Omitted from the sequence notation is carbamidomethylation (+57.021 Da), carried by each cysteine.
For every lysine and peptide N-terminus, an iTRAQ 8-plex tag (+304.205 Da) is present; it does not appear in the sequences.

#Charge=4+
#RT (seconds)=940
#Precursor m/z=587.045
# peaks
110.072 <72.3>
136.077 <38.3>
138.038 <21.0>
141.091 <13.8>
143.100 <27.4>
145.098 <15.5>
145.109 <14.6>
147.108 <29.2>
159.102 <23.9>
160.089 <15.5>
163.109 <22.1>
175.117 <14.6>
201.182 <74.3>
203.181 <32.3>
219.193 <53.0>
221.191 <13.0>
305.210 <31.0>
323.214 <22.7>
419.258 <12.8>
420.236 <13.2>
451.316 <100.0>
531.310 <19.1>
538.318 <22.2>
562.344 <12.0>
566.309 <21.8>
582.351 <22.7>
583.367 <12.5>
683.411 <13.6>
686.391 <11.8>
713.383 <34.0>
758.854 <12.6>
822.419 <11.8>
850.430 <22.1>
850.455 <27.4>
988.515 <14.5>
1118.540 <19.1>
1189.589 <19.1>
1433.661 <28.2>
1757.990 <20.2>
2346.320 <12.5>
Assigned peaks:
| m/z | ion |
|---|---|
| 451.316 | y(1) +K |
| 582.351 | y(2) +M |
| 683.411 | y(3) +T |
| 419.258 | b(1) +N |
| 713.383 | b(3) +FF |
| 850.455 | b(4) +H |
| 1118.540 | b(6) +HM |
| 1189.589 | b(7) +A |
| 1433.661 | b(9) +ED |
| 758.854 | b(10)-H2O++ |
| 538.318 | a(2) |
| 110.072 | immonium H |
Best match: NFFHHMAEDTQTMK 0.99
PTMs: only the fixed ones; Matched intensity: 38%; Bonds covered: 9 of 13; Observed mass: 2344.151 Da; Residues whose order the peaks leave open: H5-M6, E8-D9, T10-Q11

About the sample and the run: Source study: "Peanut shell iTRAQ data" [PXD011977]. Source organism: Arachis hypogaea. Sample conditions: run type: fraction series; material: shell; extract: high-pH reversed-phase peptide fraction; itraq channels: mixed treatment conditions. The proteins had been digested by trypsin. Acquisition instrument: TripleTOF 5600.